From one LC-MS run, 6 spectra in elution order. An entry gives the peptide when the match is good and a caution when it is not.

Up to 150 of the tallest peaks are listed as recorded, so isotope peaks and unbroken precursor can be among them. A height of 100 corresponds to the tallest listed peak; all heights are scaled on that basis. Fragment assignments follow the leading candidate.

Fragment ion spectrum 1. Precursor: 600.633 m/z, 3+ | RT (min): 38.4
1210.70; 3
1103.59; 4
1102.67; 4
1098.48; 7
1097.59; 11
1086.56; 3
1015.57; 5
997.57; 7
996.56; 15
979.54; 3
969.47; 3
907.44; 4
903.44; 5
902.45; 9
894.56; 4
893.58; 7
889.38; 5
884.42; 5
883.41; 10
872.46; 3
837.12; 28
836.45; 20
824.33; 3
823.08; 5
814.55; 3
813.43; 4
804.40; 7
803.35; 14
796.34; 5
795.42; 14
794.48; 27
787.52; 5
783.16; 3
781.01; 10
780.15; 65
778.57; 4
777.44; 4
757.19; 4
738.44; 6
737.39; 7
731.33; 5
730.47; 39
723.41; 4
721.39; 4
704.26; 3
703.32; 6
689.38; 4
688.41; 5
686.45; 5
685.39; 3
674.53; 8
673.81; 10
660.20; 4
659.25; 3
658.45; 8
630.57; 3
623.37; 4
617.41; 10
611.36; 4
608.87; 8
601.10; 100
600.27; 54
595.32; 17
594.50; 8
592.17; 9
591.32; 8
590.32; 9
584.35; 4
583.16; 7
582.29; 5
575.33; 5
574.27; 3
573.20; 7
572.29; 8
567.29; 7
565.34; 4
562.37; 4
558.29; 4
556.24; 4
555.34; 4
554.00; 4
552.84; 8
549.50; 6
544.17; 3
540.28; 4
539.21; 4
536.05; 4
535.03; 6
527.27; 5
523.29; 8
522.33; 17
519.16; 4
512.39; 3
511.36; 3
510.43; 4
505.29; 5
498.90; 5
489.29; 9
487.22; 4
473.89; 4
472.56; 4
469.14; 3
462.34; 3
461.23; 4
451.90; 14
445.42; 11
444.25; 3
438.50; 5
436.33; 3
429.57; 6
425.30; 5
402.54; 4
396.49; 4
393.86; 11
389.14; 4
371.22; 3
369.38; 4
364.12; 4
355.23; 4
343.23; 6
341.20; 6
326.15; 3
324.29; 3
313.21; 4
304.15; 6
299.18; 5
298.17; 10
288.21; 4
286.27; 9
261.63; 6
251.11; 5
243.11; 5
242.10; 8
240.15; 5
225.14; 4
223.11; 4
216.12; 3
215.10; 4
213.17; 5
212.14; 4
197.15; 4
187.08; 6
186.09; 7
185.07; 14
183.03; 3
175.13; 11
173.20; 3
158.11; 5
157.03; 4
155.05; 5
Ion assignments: 175.13 y(1) +R; 288.21 y(2) +L; 425.30 y(3) +H; 213.17 y(3)^2; 522.33 y(4) +P; 623.37 y(5) +T; 737.39 y(6) +N; 794.48 y(7) +G; 893.58 y(8) +V; 996.56 y(9) +C; 1097.59 y(10) +T; 1210.70 y(11) +I; 155.05 b(2) +PG; 212.14 b(3) +G; 326.15 b(4) +N; 489.29 b(5) +Y; 590.32 b(6) +T; 703.32 b(7) +I; 907.44 b(9) +TC; 813.43 b(16)^2; 572.29 b(6)-H2O; 685.39 b(7)-H2O; 393.86 b(8)-H2O^2; 445.42 b(9)-H2O^2; 298.17 a(4); 704.26 b(7) iso1; 795.42 y(7) iso1; 894.56 y(8) iso1; 997.57 y(9) iso1; 1098.48 y(10) iso1
Peptide candidates:
1. PGGNYTITCVGNTPHLR | 90%
From protein: Titin (TTN, Q8WZ42)

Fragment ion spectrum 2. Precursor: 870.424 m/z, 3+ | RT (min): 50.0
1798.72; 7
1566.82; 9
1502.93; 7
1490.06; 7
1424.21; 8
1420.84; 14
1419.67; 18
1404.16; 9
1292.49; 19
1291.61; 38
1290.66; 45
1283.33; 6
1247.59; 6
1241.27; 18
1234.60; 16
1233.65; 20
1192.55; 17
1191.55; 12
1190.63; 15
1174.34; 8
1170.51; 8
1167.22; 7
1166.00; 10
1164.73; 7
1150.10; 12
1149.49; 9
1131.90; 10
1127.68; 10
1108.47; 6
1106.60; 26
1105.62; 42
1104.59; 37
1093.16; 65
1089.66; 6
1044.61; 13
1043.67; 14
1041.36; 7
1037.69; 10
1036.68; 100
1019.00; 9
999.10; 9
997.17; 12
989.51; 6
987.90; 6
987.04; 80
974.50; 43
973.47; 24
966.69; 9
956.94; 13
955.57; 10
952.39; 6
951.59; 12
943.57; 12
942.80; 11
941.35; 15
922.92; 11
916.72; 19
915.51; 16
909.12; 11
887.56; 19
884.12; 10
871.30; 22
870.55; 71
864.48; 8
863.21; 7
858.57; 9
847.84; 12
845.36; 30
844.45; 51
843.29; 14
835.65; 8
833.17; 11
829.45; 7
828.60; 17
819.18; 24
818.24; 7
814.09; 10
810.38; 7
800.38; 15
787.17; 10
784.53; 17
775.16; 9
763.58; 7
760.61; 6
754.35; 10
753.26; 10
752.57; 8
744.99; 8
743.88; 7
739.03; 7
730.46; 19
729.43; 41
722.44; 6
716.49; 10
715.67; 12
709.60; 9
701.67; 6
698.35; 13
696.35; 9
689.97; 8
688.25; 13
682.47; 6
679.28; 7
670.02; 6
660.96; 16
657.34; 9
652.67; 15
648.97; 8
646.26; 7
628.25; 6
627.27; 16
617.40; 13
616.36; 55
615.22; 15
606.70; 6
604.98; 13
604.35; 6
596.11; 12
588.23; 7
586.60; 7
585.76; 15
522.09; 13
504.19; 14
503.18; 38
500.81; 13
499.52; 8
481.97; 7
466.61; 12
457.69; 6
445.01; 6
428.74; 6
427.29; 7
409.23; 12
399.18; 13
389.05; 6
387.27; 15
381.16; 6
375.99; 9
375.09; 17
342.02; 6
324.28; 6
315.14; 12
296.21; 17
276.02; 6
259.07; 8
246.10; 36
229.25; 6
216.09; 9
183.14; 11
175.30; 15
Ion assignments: 175.30 y(1) +R; 246.10 y(2) +A; 375.09 y(3) +E; 503.18 y(4) +Q; 616.36 y(5) +L; 729.43 y(6) +I; 844.45 y(7) +D; 973.47 y(8) +E; 1104.59 y(9) +M; 1233.65 y(10) +E; 1290.66 y(11) +G; 847.84 y(14)^2 +QM(+15.99)Q; 499.52 b(4); 828.60 b(7) +TDI; 915.51 b(8) +S; 1043.67 b(9) +Q; 1190.63 b(10) +M(+15.99); 596.11 b(10)^2; 688.25 b(12)^2 +QG; 753.26 b(13)^2 +E; 997.17 b(17)^2; 955.57 y(8)-H2O; 698.35 b(6)-NH3; 743.88 b(13)-H2O^2; 887.56 a(8); 864.48 prec-H2O^3; 504.19 y(4) iso1; 617.40 y(5) iso1; 730.46 y(6) iso1; 829.45 b(7) iso1; 845.36 y(7) iso1; 1191.55 b(10) iso1; 1234.60 y(10) iso1; 1291.61 y(11) iso1
Peptide candidates:
1. KKLETDISQM(+15.99)QGEMEDILQEAR as its M+1 isotope | 85%
From protein: Myosin-2 (MYH2, Q9UKX2)

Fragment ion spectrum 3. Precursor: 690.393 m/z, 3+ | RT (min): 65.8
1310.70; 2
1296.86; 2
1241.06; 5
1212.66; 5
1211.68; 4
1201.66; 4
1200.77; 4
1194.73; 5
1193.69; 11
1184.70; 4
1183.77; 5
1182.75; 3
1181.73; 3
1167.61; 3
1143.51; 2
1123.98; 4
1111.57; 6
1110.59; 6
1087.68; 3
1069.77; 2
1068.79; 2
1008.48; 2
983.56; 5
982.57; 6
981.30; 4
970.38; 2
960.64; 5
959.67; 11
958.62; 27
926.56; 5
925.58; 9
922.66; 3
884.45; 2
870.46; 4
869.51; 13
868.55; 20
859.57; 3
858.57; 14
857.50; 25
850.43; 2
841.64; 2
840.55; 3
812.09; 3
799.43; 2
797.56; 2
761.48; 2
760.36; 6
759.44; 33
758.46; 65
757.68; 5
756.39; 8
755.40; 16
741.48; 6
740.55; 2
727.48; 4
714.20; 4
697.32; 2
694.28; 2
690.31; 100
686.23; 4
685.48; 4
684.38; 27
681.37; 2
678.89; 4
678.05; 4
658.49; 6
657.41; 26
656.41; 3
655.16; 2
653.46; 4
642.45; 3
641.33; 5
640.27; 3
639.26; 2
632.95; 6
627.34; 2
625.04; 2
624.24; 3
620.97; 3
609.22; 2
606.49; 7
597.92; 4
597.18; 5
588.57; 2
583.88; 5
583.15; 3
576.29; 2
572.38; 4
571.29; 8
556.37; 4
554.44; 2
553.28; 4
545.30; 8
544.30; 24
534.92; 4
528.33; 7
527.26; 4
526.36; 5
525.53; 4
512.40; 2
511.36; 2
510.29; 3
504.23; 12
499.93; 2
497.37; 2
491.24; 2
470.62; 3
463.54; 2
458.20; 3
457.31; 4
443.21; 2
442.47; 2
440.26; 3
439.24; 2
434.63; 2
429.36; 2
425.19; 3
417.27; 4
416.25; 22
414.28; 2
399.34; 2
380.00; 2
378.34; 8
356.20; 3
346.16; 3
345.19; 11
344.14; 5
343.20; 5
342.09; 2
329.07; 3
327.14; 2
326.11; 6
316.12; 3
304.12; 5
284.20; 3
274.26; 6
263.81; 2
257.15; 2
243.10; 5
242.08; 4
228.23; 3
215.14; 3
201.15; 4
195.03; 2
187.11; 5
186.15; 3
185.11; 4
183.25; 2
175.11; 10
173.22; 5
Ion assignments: 175.11 y(1) +R; 274.26 y(2) +V; 345.19 y(3) +A; 416.25 y(4) +A; 544.30 y(5) +Q; 657.41 y(6) +L; 758.46 y(7) +T; 857.50 y(8) +V; 958.62 y(9) +T; 1087.68 y(10) +Q(+0.98); 1201.66 y(12) +GG; 228.23 b(2) +KV; 343.20 b(3) +D; 571.29 b(5) +DL; 755.40 b(7) +IA; 378.34 b(7)^2; 868.55 b(8) +L; 925.58 b(9) +G; 982.57 b(10) +G; 1212.66 b(12) +Q(+0.98)T; 526.36 y(5)-H2O; 326.11 b(3)-NH3; 553.28 b(5)-H2O; 417.27 y(4) iso1; 545.30 y(5) iso1; 658.49 y(6) iso1; 756.39 b(7) iso1; 759.44 y(7) iso1; 858.57 y(8) iso1; 869.51 b(8) iso1; 926.56 b(9) iso1; 959.67 y(9) iso1; 983.56 b(10) iso1
Peptide candidates:
1. KVDDLIALGGQ(+0.98)TVTLQAAVR | 50%
2. KVDDLIALGGQTVTLQAAVR as its M+1 isotope | 25%
3. KVDDLIALGGQTVTLQ(+0.98)AAVR | 15%
From protein: Titin (TTN, Q8WZ42)

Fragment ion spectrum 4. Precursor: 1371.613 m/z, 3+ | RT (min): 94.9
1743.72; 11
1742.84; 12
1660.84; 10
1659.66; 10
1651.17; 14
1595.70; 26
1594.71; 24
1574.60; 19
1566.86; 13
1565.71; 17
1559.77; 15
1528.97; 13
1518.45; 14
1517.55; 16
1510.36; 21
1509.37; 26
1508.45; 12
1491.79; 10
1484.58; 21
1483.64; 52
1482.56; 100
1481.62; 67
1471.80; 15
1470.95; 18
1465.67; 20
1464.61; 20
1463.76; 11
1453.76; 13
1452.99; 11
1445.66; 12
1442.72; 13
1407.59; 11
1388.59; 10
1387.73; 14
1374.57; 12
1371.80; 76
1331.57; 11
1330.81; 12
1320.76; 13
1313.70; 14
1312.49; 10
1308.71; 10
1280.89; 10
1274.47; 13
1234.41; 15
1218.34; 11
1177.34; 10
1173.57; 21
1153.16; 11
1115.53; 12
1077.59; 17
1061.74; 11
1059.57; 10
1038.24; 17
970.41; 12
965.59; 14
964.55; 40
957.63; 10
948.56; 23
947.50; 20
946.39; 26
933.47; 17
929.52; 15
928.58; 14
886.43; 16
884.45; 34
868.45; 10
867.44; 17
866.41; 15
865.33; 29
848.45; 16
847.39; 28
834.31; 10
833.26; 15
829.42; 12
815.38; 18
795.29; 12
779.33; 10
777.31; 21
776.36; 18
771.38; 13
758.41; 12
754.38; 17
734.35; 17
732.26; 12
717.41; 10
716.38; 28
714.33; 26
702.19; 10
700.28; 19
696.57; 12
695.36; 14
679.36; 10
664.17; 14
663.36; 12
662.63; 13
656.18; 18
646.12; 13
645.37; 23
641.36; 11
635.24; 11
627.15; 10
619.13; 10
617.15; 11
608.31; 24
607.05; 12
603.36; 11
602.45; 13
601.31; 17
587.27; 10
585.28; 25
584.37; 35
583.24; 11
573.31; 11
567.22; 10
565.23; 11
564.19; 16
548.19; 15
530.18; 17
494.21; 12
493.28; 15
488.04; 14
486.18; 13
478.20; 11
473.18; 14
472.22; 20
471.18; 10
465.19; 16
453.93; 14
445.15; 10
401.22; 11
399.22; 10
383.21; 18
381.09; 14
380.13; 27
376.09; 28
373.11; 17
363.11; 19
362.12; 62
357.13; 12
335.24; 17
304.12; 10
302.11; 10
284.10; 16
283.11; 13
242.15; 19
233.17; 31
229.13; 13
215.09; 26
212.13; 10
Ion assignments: 335.24 y(3) +STK; 1483.64 y(15); 1274.47 y(25)^2; 1574.60 y(30)^2; 233.17 b(2) +MT; 380.13 b(3) +F; 493.28 b(4) +I; 608.31 b(5) +D; 695.36 b(6) +S; 964.55 b(9) +VAV; 1077.59 b(10) +I; 1465.67 y(15)-H2O; 215.09 b(2)-H2O; 362.12 b(3)-H2O; 776.36 b(7)-H2O; 847.39 b(8)-H2O; 1308.71 a(12); 1059.57 y(21)^2 or b(10)-H2O; 363.11 b(3)-H2O iso1; 848.45 b(8)-H2O iso1; 965.59 b(9) iso1; 1484.58 y(15) iso1
Peptide candidates:
1. MTFIDSVAVIQMNNLSTEDSGDFICEAQNPAGSTSCSTK as its M+1 isotope | 75%
2. MTFIDSVAVIQMNN[+0.9840]LSTEDSGDFICEAQNPAGSTSCSTK | 5%
The 1 Da shift has two readings: isotope or deamidation.
From protein: Titin (TTN, Q8WZ42)

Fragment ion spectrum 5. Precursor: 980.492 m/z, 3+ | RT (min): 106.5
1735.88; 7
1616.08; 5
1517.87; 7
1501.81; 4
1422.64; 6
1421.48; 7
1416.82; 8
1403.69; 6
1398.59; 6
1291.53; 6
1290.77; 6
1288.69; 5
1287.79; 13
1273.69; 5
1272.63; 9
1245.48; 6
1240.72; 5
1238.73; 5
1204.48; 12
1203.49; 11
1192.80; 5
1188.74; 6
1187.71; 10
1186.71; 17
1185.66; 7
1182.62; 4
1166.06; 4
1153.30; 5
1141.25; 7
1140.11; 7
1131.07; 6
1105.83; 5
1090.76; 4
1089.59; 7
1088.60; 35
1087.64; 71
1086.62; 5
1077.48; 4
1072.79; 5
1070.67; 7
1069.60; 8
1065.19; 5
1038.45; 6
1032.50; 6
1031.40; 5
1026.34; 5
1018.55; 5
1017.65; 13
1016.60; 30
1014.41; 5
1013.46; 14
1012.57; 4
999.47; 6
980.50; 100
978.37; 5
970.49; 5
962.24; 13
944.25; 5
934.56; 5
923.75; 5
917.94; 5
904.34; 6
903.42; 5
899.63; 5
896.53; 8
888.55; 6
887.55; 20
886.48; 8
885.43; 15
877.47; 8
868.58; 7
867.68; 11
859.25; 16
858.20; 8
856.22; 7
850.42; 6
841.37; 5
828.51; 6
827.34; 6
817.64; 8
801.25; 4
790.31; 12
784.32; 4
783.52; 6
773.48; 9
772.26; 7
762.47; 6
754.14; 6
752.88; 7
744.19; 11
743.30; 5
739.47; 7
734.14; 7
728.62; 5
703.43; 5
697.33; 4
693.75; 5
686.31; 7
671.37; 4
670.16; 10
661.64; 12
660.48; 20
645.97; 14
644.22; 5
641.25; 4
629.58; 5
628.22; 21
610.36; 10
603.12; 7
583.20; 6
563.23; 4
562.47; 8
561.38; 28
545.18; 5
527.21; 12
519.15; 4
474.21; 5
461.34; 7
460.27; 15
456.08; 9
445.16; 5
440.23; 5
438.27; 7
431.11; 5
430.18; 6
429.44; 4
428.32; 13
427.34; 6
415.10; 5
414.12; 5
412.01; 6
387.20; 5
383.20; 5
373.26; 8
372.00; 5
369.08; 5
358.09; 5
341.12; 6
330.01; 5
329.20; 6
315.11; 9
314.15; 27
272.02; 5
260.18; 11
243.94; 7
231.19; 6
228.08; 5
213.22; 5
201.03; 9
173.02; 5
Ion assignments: 260.18 y(2) +LK; 373.26 y(3) +I; 460.27 y(4) +S; 561.38 y(5) +T; 660.48 y(6) +V; 773.48 y(7) +I; 887.55 y(8) +N; 1016.60 y(9) +E; 1087.64 y(10) +A; 1186.71 y(11) +V; 1287.79 y(12) +T; 1416.82 y(13) +E; 1517.87 y(14) +T; 1735.88 y(16) +SM; 474.21 b(5); 545.18 b(6) +A; 703.43 b(8) +TG; 790.31 b(9) +S; 903.42 b(10) +L; 1203.49 b(13) +QGD; 645.97 b(14)^2 +S; 1421.48 b(15) +M; 962.24 b(20)^2; 1140.11 b(23)^2 +ENI; 1069.60 y(10)-H2O; 341.12 b(4)-H2O; 527.21 b(6)-H2O; 628.22 b(7)-H2O; 772.26 b(9)-H2O; 885.43 b(10)-H2O; 1013.46 b(11)-H2O; 752.88 b(16)-H2O^2; 562.47 y(5) iso1; 886.48 b(10)-H2O iso1; 888.55 y(8) iso1; 1014.41 b(11)-H2O iso1; 1017.65 y(9) iso1; 1187.71 y(11) iso1; 1288.69 y(12) iso1; 1422.64 b(15) iso1
Peptide candidates:
1. LGTSDATGSLQGDSMTETVAENIVTSILK as its M+1 isotope | 85%
From protein: Synemin (SYNM, O15061)

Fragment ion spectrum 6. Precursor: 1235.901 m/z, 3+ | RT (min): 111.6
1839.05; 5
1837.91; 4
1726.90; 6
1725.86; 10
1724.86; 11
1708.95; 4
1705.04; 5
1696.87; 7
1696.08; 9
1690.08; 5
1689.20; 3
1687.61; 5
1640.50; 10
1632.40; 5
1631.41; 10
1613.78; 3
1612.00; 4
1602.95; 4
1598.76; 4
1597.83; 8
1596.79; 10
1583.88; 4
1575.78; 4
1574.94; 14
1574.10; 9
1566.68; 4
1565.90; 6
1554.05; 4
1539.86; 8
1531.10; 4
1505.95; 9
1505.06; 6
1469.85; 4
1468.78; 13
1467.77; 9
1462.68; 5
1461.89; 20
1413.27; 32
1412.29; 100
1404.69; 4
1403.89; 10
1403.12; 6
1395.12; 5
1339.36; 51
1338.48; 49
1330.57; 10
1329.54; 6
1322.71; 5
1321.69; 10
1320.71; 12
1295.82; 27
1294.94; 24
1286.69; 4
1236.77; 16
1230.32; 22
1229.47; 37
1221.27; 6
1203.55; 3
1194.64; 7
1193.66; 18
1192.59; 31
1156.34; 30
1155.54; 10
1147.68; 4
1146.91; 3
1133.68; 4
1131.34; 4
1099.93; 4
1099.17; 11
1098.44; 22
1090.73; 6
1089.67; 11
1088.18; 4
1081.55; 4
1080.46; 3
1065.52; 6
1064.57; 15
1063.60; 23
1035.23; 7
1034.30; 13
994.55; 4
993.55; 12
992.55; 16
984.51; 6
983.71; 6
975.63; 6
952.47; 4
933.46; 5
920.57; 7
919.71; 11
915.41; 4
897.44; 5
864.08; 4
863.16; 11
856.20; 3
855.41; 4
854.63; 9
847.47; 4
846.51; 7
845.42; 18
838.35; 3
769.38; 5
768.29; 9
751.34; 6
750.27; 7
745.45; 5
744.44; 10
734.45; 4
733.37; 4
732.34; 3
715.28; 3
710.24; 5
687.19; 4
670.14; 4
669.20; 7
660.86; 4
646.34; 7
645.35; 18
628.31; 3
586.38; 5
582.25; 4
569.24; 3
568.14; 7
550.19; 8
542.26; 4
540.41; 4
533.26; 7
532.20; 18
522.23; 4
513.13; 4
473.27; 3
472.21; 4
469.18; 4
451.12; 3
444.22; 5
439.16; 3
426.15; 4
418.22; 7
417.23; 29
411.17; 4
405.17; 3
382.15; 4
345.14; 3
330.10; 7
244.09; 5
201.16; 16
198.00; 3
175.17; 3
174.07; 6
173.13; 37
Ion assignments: 417.23 y(3) +QNR; 532.20 y(4) +D; 645.35 y(5) +I; 744.44 y(6) +V; 845.42 y(7) +T; 992.55 y(8) +F; 1063.60 y(9) +A; 1192.59 y(10) +E; 1320.71 y(11) +K; 1467.77 y(12) +F; 1596.79 y(13) +E; 1724.86 y(14) +Q; 863.16 y(14)^2; 1837.91 y(15) +I; 919.71 y(15)^2; 983.71 y(16)^2 +Q; 1034.30 y(17)^2 +T; 1098.44 y(18)^2 +Q; 1155.54 y(19)^2 +D; 1229.47 y(20)^2 +F; 1294.94 y(21)^2 +M; 1338.48 y(22)^2 +S; 201.16 b(2) +TV; 330.10 b(3) +E; 444.22 b(5) +GG; 628.31 y(5)-NH3; 768.29 b(8)-NH3; 933.46 b(10)-H3PO4; 173.13 a(2); 418.22 y(3) iso1; 533.26 y(4) iso1; 646.34 y(5) iso1; 745.45 y(6) iso1; 769.38 b(8)-NH3 iso1; 846.51 y(7) iso1; 993.55 y(8) iso1; 1064.57 y(9) iso1; 1321.69 y(11) iso1; 1597.83 y(13) iso1; 1725.86 y(14) iso1; 1839.05 y(15) iso1
Peptide candidates:
1. TVEGGSS(+79.97)SVFSMFDQTQIQEFKEAFTVIDQNR | 35%
2. TVEGGS(+79.97)SSVFSMFDQTQIQEFKEAFTVIDQNR | 30%
3. TVEGGSSS(+79.97)VFSMFDQTQIQEFKEAFTVIDQNR | 30%
Too few site-determining ions to place the modification firmly.
From protein: Myosin regulatory light chain 11 (MYL11, Q96A32)

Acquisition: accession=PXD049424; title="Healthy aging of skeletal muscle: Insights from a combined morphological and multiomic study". Species: Homo sapiens. Cryosections lysed in SDS buffer with sonication, reduced (TCEP), alkylated (IAA), S-Trap trypsin digestion; nano-LC C18 120 min gradient, DIA acquisition on Orbitrap with iRT standards; MaxQuant library-based LFQ. Conditions of this sample: material: skeletal muscle biopsy; clinical group: healthy (no neuromuscular disorder); extract: whole tissue protein lysate, tryptic digest. The peptides result from digestion with trypsin. Peptides were fragmented with HCD and the spectra were recorded on Orbitrap Fusion Lumos. Fragments were measured at unit resolution, so match them within 0.5 m/z.